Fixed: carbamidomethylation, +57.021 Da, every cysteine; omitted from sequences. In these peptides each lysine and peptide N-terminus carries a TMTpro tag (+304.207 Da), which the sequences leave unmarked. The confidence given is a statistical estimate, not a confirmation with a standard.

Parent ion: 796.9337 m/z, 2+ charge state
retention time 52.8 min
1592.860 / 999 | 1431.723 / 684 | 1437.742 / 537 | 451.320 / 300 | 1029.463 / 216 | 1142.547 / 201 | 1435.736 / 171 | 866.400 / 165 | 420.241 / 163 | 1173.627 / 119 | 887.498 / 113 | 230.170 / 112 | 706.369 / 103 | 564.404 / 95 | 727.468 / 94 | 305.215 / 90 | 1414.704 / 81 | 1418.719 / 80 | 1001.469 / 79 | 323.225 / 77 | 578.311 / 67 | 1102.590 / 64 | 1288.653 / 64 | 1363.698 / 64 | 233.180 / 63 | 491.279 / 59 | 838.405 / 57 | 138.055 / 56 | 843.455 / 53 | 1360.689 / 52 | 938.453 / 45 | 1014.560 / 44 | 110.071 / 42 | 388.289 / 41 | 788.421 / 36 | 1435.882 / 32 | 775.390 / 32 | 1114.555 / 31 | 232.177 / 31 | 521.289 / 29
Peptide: DASQCYIK
Assignment confidence: near certain, 99%
Could also be: nothing close
Modifications: only the fixed ones
Formula: C57[13C]14H115N13[15N]4O21S
Precursor mass error: +0.2 ppm
Matched intensity: 56%
Backbone bonds with an ion: 7 of 7
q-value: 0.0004
Protein: Thioredoxin reductase 2, mitochondrial (Txnrd2, Q9Z0J5)
Protein positions: 444-451
Taxon: Rattus norvegicus
Neutral mass: 1591.853 Da
Residues whose order the peaks leave open: none
Matched peaks:
1592.860 / 999 p | 1431.723 / 684 unassigned | 1437.742 / 537 unassigned | 451.320 / 300 y1 | 1029.463 / 216 b6 | 1142.547 / 201 b7 | 1435.736 / 171 unassigned | 866.400 / 165 b5 | 420.241 / 163 b1 | 1173.627 / 119 y7 | 887.498 / 113 y4 | 230.170 / 112 unassigned | 706.369 / 103 b4 | 564.404 / 95 y2 | 727.468 / 94 y3 | 305.215 / 90 whole tag | 1414.704 / 81 unassigned | 1418.719 / 80 unassigned | 1001.469 / 79 a6 | 323.225 / 77 unassigned | 578.311 / 67 b3 | 1102.590 / 64 y6 | 1288.653 / 64 unassigned | 1363.698 / 64 unassigned | 233.180 / 63 unassigned | 491.279 / 59 b2 | 838.405 / 57 a5 | 138.055 / 56 unassigned | 843.455 / 53 unassigned | 1360.689 / 52 unassigned | 938.453 / 45 unassigned | 1014.560 / 44 unassigned | 110.071 / 42 unassigned | 388.289 / 41 unassigned | 788.421 / 36 p-NH3(2+) | 1435.882 / 32 unassigned | 775.390 / 32 unassigned | 1114.555 / 31 a7 | 232.177 / 31 unassigned | 521.289 / 29 unassigned

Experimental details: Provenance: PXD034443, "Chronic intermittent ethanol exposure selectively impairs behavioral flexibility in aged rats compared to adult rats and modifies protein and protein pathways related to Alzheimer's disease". In terms of species, the sample is from Rattus norvegicus. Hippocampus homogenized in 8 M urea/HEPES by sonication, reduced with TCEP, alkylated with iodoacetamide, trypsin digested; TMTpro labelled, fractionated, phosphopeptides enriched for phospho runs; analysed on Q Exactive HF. Conditions of this sample: material: hippocampus; time: young adult (8 weeks old at start); tmt mix: ethanol gavage and water gavage rats; fraction: 1. The enzyme used for digestion was trypsin. The mass spectrometer was Q Exactive HF.